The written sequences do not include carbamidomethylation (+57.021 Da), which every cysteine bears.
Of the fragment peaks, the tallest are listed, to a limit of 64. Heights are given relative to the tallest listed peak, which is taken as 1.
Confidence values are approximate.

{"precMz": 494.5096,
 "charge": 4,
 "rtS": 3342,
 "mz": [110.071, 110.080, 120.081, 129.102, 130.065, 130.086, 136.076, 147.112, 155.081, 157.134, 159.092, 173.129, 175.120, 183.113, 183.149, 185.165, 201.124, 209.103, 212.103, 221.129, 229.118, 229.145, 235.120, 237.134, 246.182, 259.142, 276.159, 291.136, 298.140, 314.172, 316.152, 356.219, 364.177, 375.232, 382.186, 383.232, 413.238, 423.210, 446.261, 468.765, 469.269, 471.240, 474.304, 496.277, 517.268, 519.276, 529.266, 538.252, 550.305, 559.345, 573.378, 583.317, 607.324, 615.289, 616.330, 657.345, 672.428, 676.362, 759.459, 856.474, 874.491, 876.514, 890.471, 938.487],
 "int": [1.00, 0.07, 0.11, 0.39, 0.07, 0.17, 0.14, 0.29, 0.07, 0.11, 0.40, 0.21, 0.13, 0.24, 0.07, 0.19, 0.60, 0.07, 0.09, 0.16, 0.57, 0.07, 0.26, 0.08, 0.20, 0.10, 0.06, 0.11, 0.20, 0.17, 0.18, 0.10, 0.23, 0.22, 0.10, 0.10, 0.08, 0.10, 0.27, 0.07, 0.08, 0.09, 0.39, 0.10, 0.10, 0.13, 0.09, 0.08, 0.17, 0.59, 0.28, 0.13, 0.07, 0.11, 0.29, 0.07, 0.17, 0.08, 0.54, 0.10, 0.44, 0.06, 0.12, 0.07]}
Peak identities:
Imm-H	110.071
Imm-F	120.081
y1-H2O	129.102
y2-NH3^2	130.065
y1-NH3	130.086
y1	147.112
Imm-W	159.092
b2	235.120
y2	276.159
b3-H2O	364.177
b3	382.186
y5	519.276
y11^2	583.317
b10-H2O^2	607.324
y6	616.330
y12^2	676.362
y9	938.487
Candidate sequences: {"HPFIEWARPPQPSGVEK": "confident, 99%"}
Formula: C92H135N25O24 | Mass error: -1.0 ppm | Bonds covered: 9 of 16 | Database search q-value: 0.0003 | From protein: Sulfotransferase 1C2 (SULT1C2, O00338) | Protein positions: 80-96 | Organism: Homo sapiens | Neutral mass: 1974.009 Da | Order not shown by the fragments: H1-P2, I4-E5, A7-R8, P9-Q11, S13-V15

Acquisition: organism=Homo sapiens. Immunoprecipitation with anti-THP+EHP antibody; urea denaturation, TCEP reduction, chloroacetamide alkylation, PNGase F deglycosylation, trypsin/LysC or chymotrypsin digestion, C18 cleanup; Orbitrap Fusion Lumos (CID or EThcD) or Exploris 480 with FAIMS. Experimental condition: material: urine; method: Orbitrap Exploris 480, FAIMS 3 compensation voltages, 180 min gradient. Proteolysis: trypsin. Fragmentation type: HCD.